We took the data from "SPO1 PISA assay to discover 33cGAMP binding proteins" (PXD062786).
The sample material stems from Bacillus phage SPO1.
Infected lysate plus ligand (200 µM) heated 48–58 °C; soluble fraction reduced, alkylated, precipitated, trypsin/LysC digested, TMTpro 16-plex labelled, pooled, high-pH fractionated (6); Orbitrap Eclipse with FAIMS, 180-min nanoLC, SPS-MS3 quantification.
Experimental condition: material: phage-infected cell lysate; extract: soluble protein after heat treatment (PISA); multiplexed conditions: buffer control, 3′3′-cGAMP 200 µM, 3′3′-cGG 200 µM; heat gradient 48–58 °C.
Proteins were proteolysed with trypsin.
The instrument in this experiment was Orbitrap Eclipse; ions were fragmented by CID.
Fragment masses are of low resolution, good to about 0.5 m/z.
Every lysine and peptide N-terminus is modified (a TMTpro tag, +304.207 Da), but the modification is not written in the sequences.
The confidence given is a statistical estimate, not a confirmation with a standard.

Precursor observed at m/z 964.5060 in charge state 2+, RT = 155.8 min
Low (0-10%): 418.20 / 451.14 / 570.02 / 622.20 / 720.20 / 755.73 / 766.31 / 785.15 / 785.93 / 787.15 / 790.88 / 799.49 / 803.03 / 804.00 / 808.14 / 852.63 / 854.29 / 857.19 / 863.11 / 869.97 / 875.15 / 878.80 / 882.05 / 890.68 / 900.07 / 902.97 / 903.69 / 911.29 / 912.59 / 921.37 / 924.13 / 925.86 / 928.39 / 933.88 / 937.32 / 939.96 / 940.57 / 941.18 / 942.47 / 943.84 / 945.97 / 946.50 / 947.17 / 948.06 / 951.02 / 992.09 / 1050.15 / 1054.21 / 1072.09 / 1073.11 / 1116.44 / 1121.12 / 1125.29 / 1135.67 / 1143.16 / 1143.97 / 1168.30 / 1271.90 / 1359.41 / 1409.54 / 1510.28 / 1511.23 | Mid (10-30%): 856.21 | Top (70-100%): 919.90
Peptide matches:
#1 LGFYAPTAGQEASQIA (prob. 85%)
Mods: only the fixed ones; Mass error: -1.9 ppm; Neutral mass: 1926.997 Da; Cleavage: one end was not made by the enzyme; Residues the ladder does not order: L1-Y4, P6-A8, G9-A16
Peak labels:
| m/z | ion |
|---|---|
| 856.21 | b5 |
| 785.15 | b4 |
| 1072.09 | y11 |
| 1073.11 | y11 13C |
| 1143.16 | y12 |
| 1143.97 | y12 13C |
| 803.03 | y8 |